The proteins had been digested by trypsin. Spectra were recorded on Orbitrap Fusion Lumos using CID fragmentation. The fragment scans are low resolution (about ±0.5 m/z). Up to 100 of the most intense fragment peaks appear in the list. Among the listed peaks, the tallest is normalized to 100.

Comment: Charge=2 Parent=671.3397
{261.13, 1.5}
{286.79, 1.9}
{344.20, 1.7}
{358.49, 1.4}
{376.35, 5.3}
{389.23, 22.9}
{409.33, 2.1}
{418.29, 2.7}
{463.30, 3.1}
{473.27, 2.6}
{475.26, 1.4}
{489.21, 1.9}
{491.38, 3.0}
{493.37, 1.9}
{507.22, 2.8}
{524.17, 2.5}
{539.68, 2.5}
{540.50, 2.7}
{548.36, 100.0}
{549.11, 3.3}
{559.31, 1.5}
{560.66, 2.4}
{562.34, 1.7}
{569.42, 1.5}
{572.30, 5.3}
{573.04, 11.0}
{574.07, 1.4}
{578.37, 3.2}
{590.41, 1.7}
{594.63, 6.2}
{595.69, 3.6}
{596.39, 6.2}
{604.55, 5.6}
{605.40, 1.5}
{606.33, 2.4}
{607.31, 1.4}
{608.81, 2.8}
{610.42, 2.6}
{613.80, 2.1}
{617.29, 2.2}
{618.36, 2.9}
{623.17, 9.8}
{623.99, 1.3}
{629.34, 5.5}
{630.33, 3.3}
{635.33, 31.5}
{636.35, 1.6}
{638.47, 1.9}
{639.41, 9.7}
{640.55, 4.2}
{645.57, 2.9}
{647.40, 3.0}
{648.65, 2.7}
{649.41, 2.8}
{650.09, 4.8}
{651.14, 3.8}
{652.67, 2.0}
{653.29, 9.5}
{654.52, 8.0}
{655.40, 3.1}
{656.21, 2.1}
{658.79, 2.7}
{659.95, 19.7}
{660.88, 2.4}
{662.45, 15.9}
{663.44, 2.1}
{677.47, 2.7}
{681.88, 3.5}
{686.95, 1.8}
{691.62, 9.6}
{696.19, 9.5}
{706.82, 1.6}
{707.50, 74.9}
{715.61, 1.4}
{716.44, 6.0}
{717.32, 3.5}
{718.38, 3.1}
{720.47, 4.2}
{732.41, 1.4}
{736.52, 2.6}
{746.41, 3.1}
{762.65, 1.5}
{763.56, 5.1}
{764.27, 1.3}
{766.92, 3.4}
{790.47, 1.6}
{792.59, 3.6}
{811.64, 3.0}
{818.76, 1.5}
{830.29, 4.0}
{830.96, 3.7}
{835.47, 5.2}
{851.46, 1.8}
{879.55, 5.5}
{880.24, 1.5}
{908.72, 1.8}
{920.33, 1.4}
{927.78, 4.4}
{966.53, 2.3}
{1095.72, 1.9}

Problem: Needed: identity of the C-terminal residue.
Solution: K = lysine.

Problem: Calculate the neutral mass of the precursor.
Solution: Neutral mass = 2 × (m/z − 1.00728) = 1340.665 Da.

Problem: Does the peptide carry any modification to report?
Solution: Yes, the peptide has a TMT 6/10/11-plex tag on K9.

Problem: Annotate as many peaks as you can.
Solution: y1+ at 376.35, y2+ at 463.30, y3+ at 610.42, y4+ at 707.50, y5+ at 835.47, y7++ at 548.36, b4+ at 507.22, b5+ at 635.33, b7+ at 879.55, b8+ at 966.53, b5-H2O+ at 617.29, b5-NH3+ at 618.36, prec-H2O++ at 662.45, b5+ 13C at 636.35

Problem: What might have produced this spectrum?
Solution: DMPYQPFSK[+229.1629]
Conf.: 0.99
Competing matches: none found

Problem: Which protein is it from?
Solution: Eukaryotic translation initiation factor 3 subunit D (EIF3D, O15371), residues 27 to 35.

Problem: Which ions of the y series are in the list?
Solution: y1, y2, y3, y4, y5 and y7.